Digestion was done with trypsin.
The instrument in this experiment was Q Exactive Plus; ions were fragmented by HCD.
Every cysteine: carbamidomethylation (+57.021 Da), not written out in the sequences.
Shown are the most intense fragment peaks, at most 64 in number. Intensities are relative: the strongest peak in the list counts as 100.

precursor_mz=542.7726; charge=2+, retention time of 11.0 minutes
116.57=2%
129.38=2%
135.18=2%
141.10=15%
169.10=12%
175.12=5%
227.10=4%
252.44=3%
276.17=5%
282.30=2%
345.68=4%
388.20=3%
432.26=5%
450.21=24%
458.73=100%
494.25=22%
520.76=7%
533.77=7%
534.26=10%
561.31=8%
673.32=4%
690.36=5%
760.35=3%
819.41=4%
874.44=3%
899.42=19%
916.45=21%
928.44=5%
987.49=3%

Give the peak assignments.
  141.10 a2
  169.10 b2
  175.12 y1
  227.10 int. PE
  276.17 y2
  345.68 y5^2+
  432.26 y3
  450.21 y7-NH3^2+
  458.73 y7^2+
  494.25 y8^2+
  533.77 prec-H2O^2+
  534.26 prec-NH3^2+
  561.31 y4
  673.32 y5-NH3
  690.36 y5
  819.41 y6
  899.42 y7-NH3
  916.45 y7
  987.49 y8

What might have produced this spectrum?
* PAPEEERTR - 0.99